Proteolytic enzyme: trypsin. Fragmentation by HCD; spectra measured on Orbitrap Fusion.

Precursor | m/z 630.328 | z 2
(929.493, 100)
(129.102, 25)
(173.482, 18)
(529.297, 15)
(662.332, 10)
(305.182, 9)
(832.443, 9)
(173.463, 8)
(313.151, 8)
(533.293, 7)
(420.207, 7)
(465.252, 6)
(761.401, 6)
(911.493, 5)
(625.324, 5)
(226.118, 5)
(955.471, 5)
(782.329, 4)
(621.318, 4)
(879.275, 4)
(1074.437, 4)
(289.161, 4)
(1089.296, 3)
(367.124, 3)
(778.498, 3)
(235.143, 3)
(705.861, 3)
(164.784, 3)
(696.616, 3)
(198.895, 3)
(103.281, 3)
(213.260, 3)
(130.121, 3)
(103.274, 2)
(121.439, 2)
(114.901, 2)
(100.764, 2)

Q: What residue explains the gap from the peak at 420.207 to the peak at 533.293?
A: Observed difference: 113.086. Matching residue: leucine or isoleucine (L/I). Residue mass: 113.084.

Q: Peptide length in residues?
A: The peptide has 12 residues.

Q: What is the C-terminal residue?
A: K (lysine).

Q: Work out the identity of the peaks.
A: y3 305.18 | y4 420.21 | y5 533.29 | y6 662.33 | y7 761.40 | y8 832.44 | y9 929.49 | y9^2+ 465.25 | y10^2+ 529.30 | b9 955.47 | y1-H2O 129.10 | y9-H2O 911.49 | b3-H2O 313.15 | p-H2O^2+ 621.32

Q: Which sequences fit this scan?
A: SDKPAVEIDTGK
Confidence: near certain

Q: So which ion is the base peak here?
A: The peak at m/z 929.493 is y9: the last 9 residues (PAVEIDTGK), charge 1+.

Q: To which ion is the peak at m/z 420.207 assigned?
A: Identity of m/z 420.207: y4 - the last 4 residues (DTGK), charge 1+.

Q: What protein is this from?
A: Endoplasmic reticulum chaperone BIP (bip1, B6JWL3), residues 129 to 140.

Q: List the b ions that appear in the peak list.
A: b9.